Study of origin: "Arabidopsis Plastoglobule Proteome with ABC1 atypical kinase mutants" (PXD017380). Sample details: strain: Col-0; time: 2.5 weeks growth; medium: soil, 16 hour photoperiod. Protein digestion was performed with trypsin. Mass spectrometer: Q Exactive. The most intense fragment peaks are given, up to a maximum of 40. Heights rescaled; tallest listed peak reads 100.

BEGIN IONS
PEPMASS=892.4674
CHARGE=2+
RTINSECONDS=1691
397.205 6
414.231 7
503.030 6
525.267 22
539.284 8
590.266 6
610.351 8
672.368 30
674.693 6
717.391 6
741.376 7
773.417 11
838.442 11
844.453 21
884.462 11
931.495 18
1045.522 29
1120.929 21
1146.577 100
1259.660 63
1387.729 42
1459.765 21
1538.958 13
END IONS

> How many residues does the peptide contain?
17 amino acid residues.

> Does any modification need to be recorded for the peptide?
No modifications to list.

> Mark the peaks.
{"397.205": "b4", "525.267": "b5", "539.284": "internal-PEAQI", "672.368": "y6", "773.417": "y7", "844.453": "y8", "1045.522": "y10", "1146.577": "y11", "1259.660": "y12", "1387.729": "y13"}

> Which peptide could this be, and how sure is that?
VPEAQITNSATPTTTPR
Confidence in the match: firm, 99%
Lower-ranked matches: none

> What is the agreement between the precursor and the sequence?
The theoretical value, m/z 892.4629, yields a relative error of +5.1 ppm.

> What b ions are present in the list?
b4 and b5.